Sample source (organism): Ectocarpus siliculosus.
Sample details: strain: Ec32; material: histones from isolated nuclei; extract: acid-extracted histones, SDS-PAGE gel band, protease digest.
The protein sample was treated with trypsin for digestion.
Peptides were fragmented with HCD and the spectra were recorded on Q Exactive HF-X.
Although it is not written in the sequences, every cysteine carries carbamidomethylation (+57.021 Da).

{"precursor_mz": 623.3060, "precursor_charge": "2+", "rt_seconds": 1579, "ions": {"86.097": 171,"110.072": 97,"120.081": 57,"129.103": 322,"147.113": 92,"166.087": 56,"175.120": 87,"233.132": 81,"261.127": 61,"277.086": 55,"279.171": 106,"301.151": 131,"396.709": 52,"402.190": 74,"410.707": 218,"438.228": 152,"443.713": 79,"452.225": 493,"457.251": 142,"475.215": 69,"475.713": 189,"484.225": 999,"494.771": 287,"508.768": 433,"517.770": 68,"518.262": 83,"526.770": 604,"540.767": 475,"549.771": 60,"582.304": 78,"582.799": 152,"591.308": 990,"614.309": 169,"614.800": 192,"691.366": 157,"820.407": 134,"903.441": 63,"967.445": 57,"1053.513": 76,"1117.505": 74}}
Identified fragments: L/I immonium = 86.10; H immonium = 110.07; F immonium = 120.08; y1 = 166.09; internal-M[+15.9949]I-28 = 233.13; internal-M[+15.9949]I = 261.13; internal-EM[+15.9949] = 277.09; y2 = 279.17; b3 = 301.15; b7-17^2 = 402.19; b7^2 = 410.71; b4 = 457.25; b8-18^2 = 475.22; b8-17^2 = 475.71; b8^2 = 484.23; b9^2 = 540.77; parent-64^2 = 591.31; parent-17^2 = 614.80; b6 = 691.37; b7 = 820.41; b8-64 = 903.44; b8 = 967.45; y9-64 = 1053.51; y9 = 1117.51
Top candidate: KGDRPHEM[+15.9949]IF
Estimated confidence: very high, 99%
Mods: oxidation on M8
Explained intensity: 60%
Backbone bonds with an ion: 7 of 9
Protein: 60S ribosomal protein L6 (Esi_0055_0025, D7G468)
Observed mass: 1244.597 Da
Order not fixed by the main ion series: G2-D3, P5-H6